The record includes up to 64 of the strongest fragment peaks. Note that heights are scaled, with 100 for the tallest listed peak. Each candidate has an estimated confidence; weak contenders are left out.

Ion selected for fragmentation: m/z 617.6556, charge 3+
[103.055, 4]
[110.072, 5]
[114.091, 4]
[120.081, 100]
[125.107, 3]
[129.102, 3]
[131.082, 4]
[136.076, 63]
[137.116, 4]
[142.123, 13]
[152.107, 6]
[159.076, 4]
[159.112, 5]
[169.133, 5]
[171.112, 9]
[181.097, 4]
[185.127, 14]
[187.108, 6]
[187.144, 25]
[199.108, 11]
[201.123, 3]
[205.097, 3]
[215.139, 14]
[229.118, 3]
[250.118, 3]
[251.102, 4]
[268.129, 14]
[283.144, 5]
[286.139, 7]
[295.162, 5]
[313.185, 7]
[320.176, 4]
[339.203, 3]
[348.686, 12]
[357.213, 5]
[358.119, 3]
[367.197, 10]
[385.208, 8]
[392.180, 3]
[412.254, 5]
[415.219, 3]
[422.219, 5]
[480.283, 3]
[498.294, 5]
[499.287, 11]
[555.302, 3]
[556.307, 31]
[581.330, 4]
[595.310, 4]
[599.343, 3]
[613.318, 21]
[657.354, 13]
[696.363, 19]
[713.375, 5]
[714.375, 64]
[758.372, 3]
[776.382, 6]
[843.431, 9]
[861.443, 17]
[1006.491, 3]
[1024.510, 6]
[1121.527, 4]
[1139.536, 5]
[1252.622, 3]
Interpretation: LTPTSVLDYFGTGSVQR[+10.0083] (prob. 0.99)
Mods: a heavy SILAC label on R17 | Molecular formula: C76[13C]6H129N17[15N]4O27 | Calculated mass: 1849.9449 Da | Share of listed intensity explained: 84% | Backbone bonds with an ion: 12 of 16 | Source protein: Replication factor C subunit 1 (RFC1, P35251) | Residues: 160-176 | Protein's organism: Homo sapiens | Neutral mass: 1849.945 Da | Residues the ladder does not order: L1-T2, P3-V6
Annotated peaks:
mz,ion
120.081,imm F
131.082,int GT-CO
136.076,imm Y
159.076,int GT
159.112,int SV-CO
171.112,int TP-CO
181.097,int TP-H2O
185.127,y1
187.108,int SV
187.144,a2
199.108,int TP
201.123,int LD-CO
205.097,int FG
215.139,b2
229.118,int LD
268.129,int PTS-H2O
286.139,int PTS
313.185,y2
320.176,y6-H2O++
348.686,y7-H2O++
385.208,int PTSV
392.180,int LDY
412.254,y3
415.219,int SVLD
422.219,y8-H2O++
498.294,int PTSVL
499.287,y4
556.307,y5
581.330,b6-H2O
599.343,b6
613.318,int PTSVLD
657.354,y6
696.363,y7-H2O
714.375,y7
843.431,y8-H2O
861.443,y8
1006.491,y9-H2O
1024.510,y9
1121.527,y10-H2O
1139.536,y10
1252.622,y11

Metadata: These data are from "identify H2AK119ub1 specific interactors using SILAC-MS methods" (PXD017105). The sample was obtained from Homo sapiens. Proteins were proteolysed with trypsin. Instrument used: Q Exactive. Fragmentation used: HCD.